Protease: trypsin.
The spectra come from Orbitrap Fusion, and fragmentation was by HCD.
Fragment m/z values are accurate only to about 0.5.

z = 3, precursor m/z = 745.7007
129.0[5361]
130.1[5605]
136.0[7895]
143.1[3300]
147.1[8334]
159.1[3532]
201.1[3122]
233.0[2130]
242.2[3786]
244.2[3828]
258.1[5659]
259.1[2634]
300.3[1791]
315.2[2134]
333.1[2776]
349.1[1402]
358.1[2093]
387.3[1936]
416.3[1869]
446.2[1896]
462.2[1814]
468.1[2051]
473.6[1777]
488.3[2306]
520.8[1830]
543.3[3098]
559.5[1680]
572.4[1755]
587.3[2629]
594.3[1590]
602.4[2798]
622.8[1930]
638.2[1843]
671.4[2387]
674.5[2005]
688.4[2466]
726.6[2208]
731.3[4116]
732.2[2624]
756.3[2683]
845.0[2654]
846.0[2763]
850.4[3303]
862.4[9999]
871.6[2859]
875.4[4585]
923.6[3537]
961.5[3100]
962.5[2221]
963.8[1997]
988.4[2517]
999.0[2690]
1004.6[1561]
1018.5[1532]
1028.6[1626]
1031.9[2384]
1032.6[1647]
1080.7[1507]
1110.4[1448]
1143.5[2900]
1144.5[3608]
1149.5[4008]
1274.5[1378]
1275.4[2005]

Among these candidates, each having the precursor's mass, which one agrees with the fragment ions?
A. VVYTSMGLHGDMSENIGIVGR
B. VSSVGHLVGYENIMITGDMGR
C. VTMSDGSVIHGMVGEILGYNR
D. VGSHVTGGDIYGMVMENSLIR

Answer D: VGSHVTGGDIYGMVMENSLIR.

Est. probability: 99%
Peak annotations: {"y7": 862.4, "imm. Y": 136.0, "a2": 129.0, "y6": 731.3, "y10": 1149.5, "b3": 244.2, "y3^2+": 201.1, "y8": 961.5, "b12": 1143.5, "y5": 602.4, "y4": 488.3, "y8 iso1": 962.5, "b7 or b13^2+": 638.2, "b10^2+ or b5-H2O": 462.2, "b12^2+": 572.4, "b13": 1274.5}